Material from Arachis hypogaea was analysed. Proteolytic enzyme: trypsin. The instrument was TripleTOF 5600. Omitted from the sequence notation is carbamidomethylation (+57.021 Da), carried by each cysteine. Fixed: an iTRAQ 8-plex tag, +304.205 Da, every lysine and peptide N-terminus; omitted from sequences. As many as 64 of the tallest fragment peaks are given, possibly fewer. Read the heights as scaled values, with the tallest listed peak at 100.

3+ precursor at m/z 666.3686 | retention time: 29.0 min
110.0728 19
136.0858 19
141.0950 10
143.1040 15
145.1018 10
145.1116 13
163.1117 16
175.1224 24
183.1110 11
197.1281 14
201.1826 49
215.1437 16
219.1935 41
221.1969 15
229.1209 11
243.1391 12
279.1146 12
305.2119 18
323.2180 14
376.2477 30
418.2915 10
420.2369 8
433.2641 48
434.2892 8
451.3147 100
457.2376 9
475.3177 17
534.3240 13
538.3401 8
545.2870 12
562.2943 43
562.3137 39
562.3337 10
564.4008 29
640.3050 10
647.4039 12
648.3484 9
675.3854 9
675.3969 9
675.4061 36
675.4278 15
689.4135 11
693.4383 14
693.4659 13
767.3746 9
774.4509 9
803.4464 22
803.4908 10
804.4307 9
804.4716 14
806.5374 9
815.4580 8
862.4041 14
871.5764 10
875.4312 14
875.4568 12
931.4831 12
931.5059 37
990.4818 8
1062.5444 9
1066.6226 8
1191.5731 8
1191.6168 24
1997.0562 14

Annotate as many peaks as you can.
451.3147 → y1
433.2641 → b1
562.3137 → b2
931.5059 → b5
564.4008 → y2
1191.6168 → b7
803.4464 → b4
305.2119 → cleaved tag
675.4278 → y3-H2O
693.4383 → y3
534.3240 → a2
647.4039 → a3
545.2870 → b2-NH3
806.5374 → y4
675.3969 → b3
1062.5444 → b6
1066.6226 → y6
434.2892 → y1-NH3

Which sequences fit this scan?
QELQQMEIELK
Assignment confidence: 99%

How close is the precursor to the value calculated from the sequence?
Calculated m/z 666.3781 implies an error of -14.2 ppm.

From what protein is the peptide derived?
DUF7725 domain-containing protein (Ahy_B10g103801, A0A444X467), residues 104 to 114 (not unique: other genes encoding it, 1).